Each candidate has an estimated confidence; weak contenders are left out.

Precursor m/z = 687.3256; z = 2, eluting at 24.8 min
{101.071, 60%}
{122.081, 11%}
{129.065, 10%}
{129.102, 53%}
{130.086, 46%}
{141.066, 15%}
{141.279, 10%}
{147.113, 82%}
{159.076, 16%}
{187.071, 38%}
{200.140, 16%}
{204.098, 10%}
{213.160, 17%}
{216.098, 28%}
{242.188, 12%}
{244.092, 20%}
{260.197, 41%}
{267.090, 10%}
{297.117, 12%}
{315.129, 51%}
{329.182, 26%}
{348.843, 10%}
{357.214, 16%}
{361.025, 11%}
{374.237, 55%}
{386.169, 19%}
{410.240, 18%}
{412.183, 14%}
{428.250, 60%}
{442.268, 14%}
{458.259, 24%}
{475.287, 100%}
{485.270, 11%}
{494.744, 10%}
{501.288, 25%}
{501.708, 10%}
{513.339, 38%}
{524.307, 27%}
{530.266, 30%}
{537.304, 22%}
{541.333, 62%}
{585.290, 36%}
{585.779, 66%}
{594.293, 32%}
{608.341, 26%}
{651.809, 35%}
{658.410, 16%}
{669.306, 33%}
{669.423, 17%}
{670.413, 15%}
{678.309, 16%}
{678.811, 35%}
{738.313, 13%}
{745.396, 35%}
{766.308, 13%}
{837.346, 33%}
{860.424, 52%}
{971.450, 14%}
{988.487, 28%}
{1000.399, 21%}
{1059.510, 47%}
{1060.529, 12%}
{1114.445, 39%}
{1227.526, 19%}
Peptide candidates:
1) ADQAQDHAYNLK (prob. 99%)
Modified residues: none
Calculated mass: 1372.6371 Da
Mass error: -0.4 ppm
Intensity explained: 65%
Bond coverage: 11 of 11
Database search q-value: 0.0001
From protein: Uncharacterized protein (Mp_5g09040, A0AAF6BGG7)
Taxon: Marchantia polymorpha
Precursor neutral mass: 1372.637 Da
Order not shown by the fragments: none
Interpreted peaks: imm Q = 101.071, y1-H2O = 129.102, y1-NH3 = 130.086, y1 = 147.113, a2 = 159.076, b2 = 187.071, internal DQ-CO = 216.098, y2-H2O = 242.188, internal DQ = 244.092, y2 = 260.197, b3-H2O = 297.117, b3 = 315.129, y3-NH3 = 357.214, y3 = 374.237, b4 = 386.169, y8(2+) = 494.744, y9(2+) = 530.266, y4 = 537.304, y10-H2O(2+) = 585.290, y10-NH3(2+) = 585.779, y10(2+) = 594.293, y5 = 608.341, y11(2+) = 651.809, p-H2O(2+) = 678.309, p-NH3(2+) = 678.811, a7 = 738.313, y6 = 745.396, b7 = 766.308, b8 = 837.346, y7 = 860.424, y8-NH3 = 971.450, y8 = 988.487, b9 = 1000.399, y9 = 1059.510, b10 = 1114.445, b11 = 1227.526

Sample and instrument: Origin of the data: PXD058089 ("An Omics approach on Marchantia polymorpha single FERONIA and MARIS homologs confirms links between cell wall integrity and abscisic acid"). Sample species: Marchantia polymorpha. The sample: run type: fraction series; material: thallus with rhizoids; pooled conditions: Tak-1, Tak-2, Mpfer-1, Mpmri-1; extract: strong cation exchange fractionation; fraction: SCX fraction 6. enzyme=trypsin. Fragment spectra were generated by HCD and measured on Q Exactive Plus.